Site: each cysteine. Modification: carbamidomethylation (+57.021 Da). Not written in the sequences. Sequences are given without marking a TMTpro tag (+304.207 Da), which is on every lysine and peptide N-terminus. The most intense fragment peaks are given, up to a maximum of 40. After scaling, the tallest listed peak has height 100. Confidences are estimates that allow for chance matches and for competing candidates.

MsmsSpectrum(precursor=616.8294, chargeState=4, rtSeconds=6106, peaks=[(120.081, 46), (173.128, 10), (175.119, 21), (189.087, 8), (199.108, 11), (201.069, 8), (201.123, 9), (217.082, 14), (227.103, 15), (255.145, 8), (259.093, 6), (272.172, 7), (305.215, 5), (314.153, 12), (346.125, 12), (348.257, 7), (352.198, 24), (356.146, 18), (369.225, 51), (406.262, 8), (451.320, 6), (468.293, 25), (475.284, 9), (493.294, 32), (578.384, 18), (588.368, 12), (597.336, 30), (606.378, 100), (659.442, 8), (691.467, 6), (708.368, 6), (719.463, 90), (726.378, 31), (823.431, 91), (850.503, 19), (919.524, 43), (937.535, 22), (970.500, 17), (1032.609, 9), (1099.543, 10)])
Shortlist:
1. TSLIMSLVSEEFPEEVPPR (very high)
Modifications: only the fixed ones | Mass error: -0.3 ppm | Intensity explained: 95% | Backbone bonds with an ion: 15 of 18 | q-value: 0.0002 | Taxon: Rattus norvegicus | Measured neutral mass: 2463.288 Da
Labelled peaks: 606.378 is b3; 823.431 is y7; 719.463 is b4; 369.225 is y3; 120.081 is imm. F; 919.524 is b6-18; 493.294 is b2; 726.378 is y6; 597.336 is y5; 468.293 is y4; 352.198 is y3-17; 937.535 is b6; 175.119 is y1; 850.503 is b5; 578.384 is a3; 356.146 is int. PEE; 970.500 is y8; 227.103 is int. PE; 217.082 is int. SE; 346.125 is int. SEE; 588.368 is b3-18; 199.108 is int. PE-28; 173.128 is int. SL-28; 1099.543 is y9; 1032.609 is b7-18; 201.123 is int. SL; 475.284 is b2-18; 189.087 is int. SE-28; 406.262 is b1; 255.145 is y2-17; 272.172 is y2; 259.093 is int. EE; 708.368 is y6-18; 691.467 is a4; 305.215 is cleaved tag

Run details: Sampled organism(s): Rattus norvegicus. The sample: material: hippocampus; time: aged (70 weeks old at start); tmt mix: ethanol gavage and water gavage rats; fraction: 4. Enzyme used for proteolysis: trypsin. Data were collected on Q Exactive HF.